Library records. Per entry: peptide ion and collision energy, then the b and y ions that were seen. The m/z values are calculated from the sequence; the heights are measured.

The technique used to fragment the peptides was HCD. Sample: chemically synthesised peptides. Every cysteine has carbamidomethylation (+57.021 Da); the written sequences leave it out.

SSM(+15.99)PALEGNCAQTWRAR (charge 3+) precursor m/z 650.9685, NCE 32
175.071 17 b(2)
175.119 46 y(1)
246.156 9 y(2)
322.107 37 b(3)
402.257 4 y(3)
409.225 4 y(6)^2+
419.159 4 b(4)
490.197 6 b(5)
524.759 4 y(8)^2+
581.780 8 y(9)^2+
610.291 143 y(10)^2+
674.812 124 y(11)^2+
689.384 6 y(5)
731.354 159 y(12)^2+
766.873 102 y(13)^2+
815.399 999 y(14)^2+
817.443 6 y(6)
888.917 7 y(15)^2+

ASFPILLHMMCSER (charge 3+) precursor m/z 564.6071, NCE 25
159.076 130 b(2)
175.119 33 y(1)
304.162 8 y(2)
306.145 8 b(3)
475.686 35 y(7)^2+
551.224 26 y(4)
588.770 99 y(9)^2+
645.312 109 y(10)^2+
682.265 25 y(5)
693.838 999 y(11)^2+
694.830 306 b(12)^2+
767.372 200 y(12)^2+
810.888 67 y(13)^2+
813.305 52 y(6)
950.364 49 y(7)
1063.448 27 y(8)

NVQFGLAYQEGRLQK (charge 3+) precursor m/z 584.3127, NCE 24
147.113 9 y(1)
214.119 153 b(2)
342.177 65 b(3)
489.246 20 b(4)
511.275 29 y(8)^2+
546.793 78 y(9)^2+
601.378 19 y(5)
603.336 21 y(10)^2+
631.846 230 y(11)^2+
705.380 455 y(12)^2+
730.421 12 y(6)
769.410 999 y(13)^2+
818.944 22 y(14)^2+
858.479 21 y(7)
1021.543 28 y(8)
1092.580 19 y(9)

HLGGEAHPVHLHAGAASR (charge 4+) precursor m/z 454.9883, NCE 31
175.119 103 y(1)
251.150 590 b(2)
262.151 18 y(2)
333.188 53 y(3)
335.175 355 y(7)^2+
351.670 181 b(7)^2+
365.193 43 b(4)
372.540 114 y(11)^3+
391.717 74 y(8)^2+
400.196 16 b(8)^2+
404.225 83 y(4)
418.227 39 y(12)^3+
429.223 63 b(12)^3+
441.906 52 y(13)^3+
449.730 93 b(9)^2+
452.902 21 b(13)^3+
460.246 489 y(9)^2+
461.247 753 y(5)
471.909 19 b(14)^3+
494.236 198 b(5)
503.927 36 y(15)^3+
509.781 104 y(10)^2+
518.260 425 b(10)^2+
519.267 76 b(16)^3+
522.934 172 y(16)^3+
532.284 999 y(6)
558.307 652 y(11)^2+
560.629 100 y(17)^3+
565.273 597 b(6)
574.802 133 b(11)^2+
626.837 41 y(12)^2+
669.343 537 y(7)
702.332 171 b(7)
782.427 232 y(8)
783.898 19 y(16)^2+
898.453 153 b(9)
919.486 71 y(9)
1018.554 12 y(10)
1115.607 20 y(11)

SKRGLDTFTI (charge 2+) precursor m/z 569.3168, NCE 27
132.102 317 y(1)
233.150 987 y(2)
380.218 238 y(3)
453.246 517 b(8)^2+
503.769 670 b(9)^2+
657.368 294 b(6)
758.416 206 b(7)
905.484 999 b(8)

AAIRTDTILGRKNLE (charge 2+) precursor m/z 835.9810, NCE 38
143.081 130 b(2)
148.060 105 y(1)
256.166 79 b(3)
412.267 240 b(4)
503.282 155 y(4)
513.314 54 b(5)
584.844 168 b(11)^2+
628.341 999 b(6)
648.891 201 b(12)^2+
705.912 78 b(13)^2+
708.402 87 y(12)^2+
716.405 257 y(6)
729.389 167 b(7)
762.454 201 b(14)^2+
800.462 57 y(14)^2+
829.489 292 y(7)
842.473 310 b(8)
942.573 198 y(8)
955.557 293 b(9)
1012.579 147 b(10)
1043.621 845 y(9)
1158.648 205 y(10)
1168.680 126 b(11)
1259.695 400 y(11)

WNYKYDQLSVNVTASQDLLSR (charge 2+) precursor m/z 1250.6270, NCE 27
175.119 130 y(1)
301.130 165 b(2)
488.319 296 y(4)
592.288 200 b(4)
755.351 231 b(5)
818.437 336 y(7)
870.378 611 b(6)
889.474 301 y(8)
990.521 749 y(9)
1019.034 222 y(18)^2+
1089.590 332 y(10)
1100.566 511 y(19)^2+
1111.521 400 b(8)
1163.571 266 b(20)^2+
1203.633 999 y(11)
1297.621 315 b(10)
1302.701 340 y(12)
1389.733 767 y(13)
1502.817 423 y(14)
1630.876 398 y(15)
1745.903 258 y(16)
1908.966 296 y(17)

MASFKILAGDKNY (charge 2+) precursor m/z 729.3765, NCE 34
182.081 216 y(1)
203.085 999 b(2)
290.117 893 b(3)
296.124 354 y(2)
424.219 326 y(3)
437.185 172 b(4)
511.287 55 y(9)^2+
539.246 63 y(4)
565.280 294 b(5)
581.818 22 b(11)^2+
584.822 31 y(10)^2+
596.267 254 y(5)
628.338 53 y(11)^2+
638.840 224 b(12)^2+
663.856 41 y(12)^2+
667.305 341 y(6)
678.364 781 b(6)
780.389 349 y(7)
791.448 358 b(7)
862.486 192 b(8)
893.473 247 y(8)
919.507 40 b(9)
1021.568 152 y(9)
1034.534 173 b(10)
1162.629 60 b(11)
1168.636 68 y(10)
1255.668 98 y(11)
1326.705 37 y(12)

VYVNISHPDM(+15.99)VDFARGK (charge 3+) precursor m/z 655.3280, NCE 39
147.113 370 y(1)
204.134 87 y(2)
263.139 999 b(2)
360.235 70 y(3)
431.272 61 y(4)
576.279 145 y(10)^2+
578.341 804 y(5)
636.308 46 b(11)^2+
644.809 96 y(11)^2+
688.325 63 y(12)^2+
693.368 228 y(6)
792.436 149 y(7)
801.888 118 y(14)^2+
851.422 75 y(15)^2+
939.472 146 y(8)
1054.499 99 y(9)
1151.551 523 y(10)
1288.610 56 y(11)
1375.642 83 y(12)

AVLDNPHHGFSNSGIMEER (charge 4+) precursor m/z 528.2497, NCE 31
171.113 214 b(2)
175.119 119 y(1)
282.626 99 y(4)^2+
284.197 21 b(3)
304.162 232 y(2)
339.168 22 y(5)^2+
399.224 24 b(4)
433.204 397 y(3)
459.550 4 b(13)^3+
513.267 19 b(5)
544.767 23 b(10)^2+
564.245 999 y(4)
588.283 24 b(11)^2+
645.305 81 b(12)^2+
647.295 17 y(17)^3+
677.329 136 y(5)
680.318 76 y(18)^3+
682.307 26 y(12)^2+
688.821 47 b(13)^2+
717.331 178 b(14)^2+
734.350 128 y(6)
747.378 8 b(7)
750.836 17 y(13)^2+
799.362 24 y(14)^2+
821.382 44 y(7)
884.437 8 b(8)
913.897 17 y(16)^2+
935.425 7 y(8)
941.459 7 b(9)
1022.457 15 y(9)
1088.527 9 b(10)

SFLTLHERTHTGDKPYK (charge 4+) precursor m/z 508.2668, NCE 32
147.113 440 y(1)
235.108 467 b(2)
407.229 285 y(3)
490.248 378 y(12)^3+
527.943 407 y(13)^3+
535.324 220 y(4)
561.625 701 y(14)^3+
599.320 999 y(15)^3+
662.344 109 b(11)^2+
666.339 325 y(11)^2+
707.372 93 y(6)
734.868 579 y(12)^2+
791.410 380 y(13)^2+
808.420 127 y(7)
841.934 195 y(14)^2+